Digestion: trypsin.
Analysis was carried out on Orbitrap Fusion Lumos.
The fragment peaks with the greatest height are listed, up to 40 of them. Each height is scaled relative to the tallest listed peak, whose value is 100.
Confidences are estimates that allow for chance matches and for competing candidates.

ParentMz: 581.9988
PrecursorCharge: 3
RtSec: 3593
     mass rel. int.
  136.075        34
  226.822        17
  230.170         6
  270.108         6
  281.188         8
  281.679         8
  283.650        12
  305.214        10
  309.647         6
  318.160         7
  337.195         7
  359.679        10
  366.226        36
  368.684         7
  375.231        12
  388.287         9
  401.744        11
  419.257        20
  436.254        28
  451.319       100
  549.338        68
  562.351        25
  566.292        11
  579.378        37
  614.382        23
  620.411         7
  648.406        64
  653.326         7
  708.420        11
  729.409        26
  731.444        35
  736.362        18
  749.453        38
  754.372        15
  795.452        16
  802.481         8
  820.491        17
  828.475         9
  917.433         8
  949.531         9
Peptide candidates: {"[+304.2071]-MLVTAESEQK[+304.2071]": "99%"}
PTMs: a TMTpro tag on the N-terminus and a TMTpro tag on K10 | Precursor mass error: +0.7 ppm | Explained intensity: 60% | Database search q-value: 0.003 | Protein match: Chemotaxis protein CheY (cheY, Q6MM23) | Cleavage: one end was not made by the enzyme | Order taken from the database: none
Fragment matches: {"281.679": "y2-NH3++", "305.214": "intact tag", "436.254": "b1", "451.319": "y1", "549.338": "b2", "562.351": "y2-NH3", "579.378": "y2", "620.411": "a3", "648.406": "b3", "708.420": "y3", "731.444": "b4-H2O", "749.453": "b4", "795.452": "y4", "802.481": "b5-H2O", "820.491": "b5", "949.531": "b6"}